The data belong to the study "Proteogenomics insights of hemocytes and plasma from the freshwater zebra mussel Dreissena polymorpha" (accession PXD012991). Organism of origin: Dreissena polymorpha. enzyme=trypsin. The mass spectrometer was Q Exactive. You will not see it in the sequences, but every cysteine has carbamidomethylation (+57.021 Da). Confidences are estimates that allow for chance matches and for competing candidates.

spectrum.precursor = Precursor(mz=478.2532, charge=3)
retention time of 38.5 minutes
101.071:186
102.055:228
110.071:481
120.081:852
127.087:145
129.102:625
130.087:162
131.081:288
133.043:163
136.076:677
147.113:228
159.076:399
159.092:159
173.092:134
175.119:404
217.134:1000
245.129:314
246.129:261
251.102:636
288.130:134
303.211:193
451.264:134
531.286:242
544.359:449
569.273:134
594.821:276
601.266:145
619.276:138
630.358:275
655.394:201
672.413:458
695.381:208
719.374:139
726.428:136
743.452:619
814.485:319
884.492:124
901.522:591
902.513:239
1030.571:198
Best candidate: PFSAESAAQQLRK
Probability: 90%
Modified residues: none
Elemental formula: C62H101N19O20
Calculated mass: 1431.7470 Da
Bond coverage: 9 of 12
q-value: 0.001
Source protein: Annexin (DPMN_055249, A0A9D4HQH4)
Protein positions: 14-26
Organism: Dreissena polymorpha
Peptide ends: one end was not made by the enzyme
Order not fixed by the main ion series: P1-F2, S3-A4, Q10-L11
Peak identities: 147.113 -> y1, 303.211 -> y2, 544.359 -> y4, 672.413 -> y5, 743.452 -> y6, 814.485 -> y7, 901.522 -> y8, 451.264 -> y8^2, 1030.571 -> y9, 594.821 -> y11^2, 245.129 -> b2, 619.276 -> b6, 129.102 -> y1-18, 130.087 -> y1-17, 655.394 -> y5-17, 726.428 -> y6-17, 884.492 -> y8-17, 601.266 -> b6-18, 217.134 -> a2, 131.081 -> internal SA-28, 159.076 -> internal SA, 101.071 -> Imm-Q, 102.055 -> Imm-E, 120.081 -> Imm-F